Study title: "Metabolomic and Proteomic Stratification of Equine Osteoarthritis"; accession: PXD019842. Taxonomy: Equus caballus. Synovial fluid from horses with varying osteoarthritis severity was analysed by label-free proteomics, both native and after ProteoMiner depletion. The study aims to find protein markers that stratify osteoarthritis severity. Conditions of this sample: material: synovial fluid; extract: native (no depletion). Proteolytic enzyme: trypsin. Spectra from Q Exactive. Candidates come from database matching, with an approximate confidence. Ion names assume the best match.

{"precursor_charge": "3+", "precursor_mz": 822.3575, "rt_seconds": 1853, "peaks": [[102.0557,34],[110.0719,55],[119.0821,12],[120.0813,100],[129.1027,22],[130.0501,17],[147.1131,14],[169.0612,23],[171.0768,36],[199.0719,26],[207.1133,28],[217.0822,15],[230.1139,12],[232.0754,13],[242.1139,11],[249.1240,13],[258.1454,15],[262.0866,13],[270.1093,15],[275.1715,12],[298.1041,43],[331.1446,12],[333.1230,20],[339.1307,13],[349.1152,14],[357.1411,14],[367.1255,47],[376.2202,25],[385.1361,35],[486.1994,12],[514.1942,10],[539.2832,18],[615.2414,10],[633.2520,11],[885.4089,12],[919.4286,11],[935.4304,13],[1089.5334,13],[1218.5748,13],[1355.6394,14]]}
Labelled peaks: y1 +K (147.1131) | y2 +Q (275.1715) | y3 +T (376.2202) | y4 +Y (539.2832) | y7 +ENH (919.4286) | y9 +AV (1089.5334) | y10 +E (1218.5748) | y11 +H (1355.6394) | b2 +[-17.0265]-QG (169.0612) | b3 +E (298.1041) | b4 +S (385.1361) | b6 +FT (633.2520) | y1-18 (129.1027) | y2-17 (258.1454) | b4-18 (367.1255) | b5-18 (514.1942) | b6-18 (615.2414) | a3 (270.1093) | a4 (357.1411) | internal ES-18 (199.0719) | internal ES (217.0822) | internal TQ (230.1139) | internal C[+57.0215]A (232.0754) | internal FT (249.1240) | internal TC[+57.0215] (262.0866) | internal C[+57.0215]AV (331.1446) | internal TC[+57.0215]A (333.1230) | imm(E) (102.0557) | imm(H) (110.0719) | imm(F) (120.0813)
Best hit: [-17.0265]-QGESFTC[+57.0215]AVM[+15.9949]HEAVENHYTQK
Confidence: near certain
Other candidates: none
Theoretical neutral mass: 2464.0424 Da; Error: +3.4 ppm; Explained intensity: 80%; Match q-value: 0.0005; Source protein: Immunoglobulin heavy constant mu (IGHM, H9GZQ9); Position in protein: 428-448; Species: Equus caballus; Observed mass: 2464.051 Da; Residues whose order the peaks leave open: Q1-G2, F5-T6, C7-M10, A13-V14, E15-H17